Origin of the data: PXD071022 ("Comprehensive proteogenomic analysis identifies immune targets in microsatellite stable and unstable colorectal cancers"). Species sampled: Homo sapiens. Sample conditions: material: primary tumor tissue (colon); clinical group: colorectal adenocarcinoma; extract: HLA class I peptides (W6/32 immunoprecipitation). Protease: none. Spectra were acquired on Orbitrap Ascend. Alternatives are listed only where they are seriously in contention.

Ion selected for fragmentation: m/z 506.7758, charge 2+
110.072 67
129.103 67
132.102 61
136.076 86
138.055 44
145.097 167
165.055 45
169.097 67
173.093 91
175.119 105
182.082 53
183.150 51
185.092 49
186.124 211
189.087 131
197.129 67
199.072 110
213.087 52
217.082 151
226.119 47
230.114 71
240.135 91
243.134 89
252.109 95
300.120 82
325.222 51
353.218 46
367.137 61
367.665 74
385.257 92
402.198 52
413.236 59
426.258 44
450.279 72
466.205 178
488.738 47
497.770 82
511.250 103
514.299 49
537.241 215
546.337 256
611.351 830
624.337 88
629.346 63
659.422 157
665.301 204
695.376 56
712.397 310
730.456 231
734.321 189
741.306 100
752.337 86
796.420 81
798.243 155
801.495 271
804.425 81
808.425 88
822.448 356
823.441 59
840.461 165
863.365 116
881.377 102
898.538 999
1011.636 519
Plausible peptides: {"TAQTPEPLR": "confident"}
Modified residues: none
Molecular formula: C43H73N13O15
Intensity explained: 27%
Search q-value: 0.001
Species: Homo sapiens
Order not fixed by the main ion series: T1-A2, P7-L8
Fragment ions: 175.12 -> y(1), 385.26 -> y(3), 514.30 -> y(4), 611.35 -> y(5), 712.40 -> y(6), 840.46 -> y(7), 173.09 -> b(2), 402.20 -> b(4), 695.38 -> y(6)-NH3, 822.45 -> y(7)-H2O, 823.44 -> y(7)-NH3, 145.10 -> a(2), 497.77 -> p-H2O++
Probably mixed in: NHDVAQSEI (2+, m/z 506.74): 132.10 -> y(1), 252.11 -> b(2), 367.14 -> b(3), 466.21 -> b(4), 537.24 -> b(5), 665.30 -> b(6), 752.34 -> b(7), 881.38 -> b(8)